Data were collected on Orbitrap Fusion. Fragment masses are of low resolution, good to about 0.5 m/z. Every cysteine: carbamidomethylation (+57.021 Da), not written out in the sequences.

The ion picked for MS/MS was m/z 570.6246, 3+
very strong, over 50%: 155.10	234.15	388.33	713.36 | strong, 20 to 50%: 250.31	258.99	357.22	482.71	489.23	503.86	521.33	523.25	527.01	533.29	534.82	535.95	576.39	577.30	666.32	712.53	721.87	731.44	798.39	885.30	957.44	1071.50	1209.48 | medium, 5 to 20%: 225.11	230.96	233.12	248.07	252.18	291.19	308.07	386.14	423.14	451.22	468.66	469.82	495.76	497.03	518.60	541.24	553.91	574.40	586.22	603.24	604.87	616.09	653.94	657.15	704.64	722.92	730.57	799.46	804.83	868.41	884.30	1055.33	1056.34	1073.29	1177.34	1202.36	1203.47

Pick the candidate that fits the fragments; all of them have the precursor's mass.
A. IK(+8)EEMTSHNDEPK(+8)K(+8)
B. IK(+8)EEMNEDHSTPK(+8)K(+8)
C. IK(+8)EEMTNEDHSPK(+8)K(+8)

B, i.e. IK(+8)EEMNEDHSTPK(+8)K(+8). Matched b and y ions: 11 for A, 14 for B and 9 for C.

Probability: 99%
Ions assigned: 155.10 -> y1; 233.12 -> b2-NH3; 250.31 -> b2; 291.19 -> y2; 357.22 -> y6²⁺; 388.33 -> y3; 489.23 -> y4; 533.29 -> y13³⁺; 576.39 -> y5; 577.30 -> y5 iso1; 666.32 -> y11²⁺; 713.36 -> y6; 957.44 -> y8; 1071.50 -> y9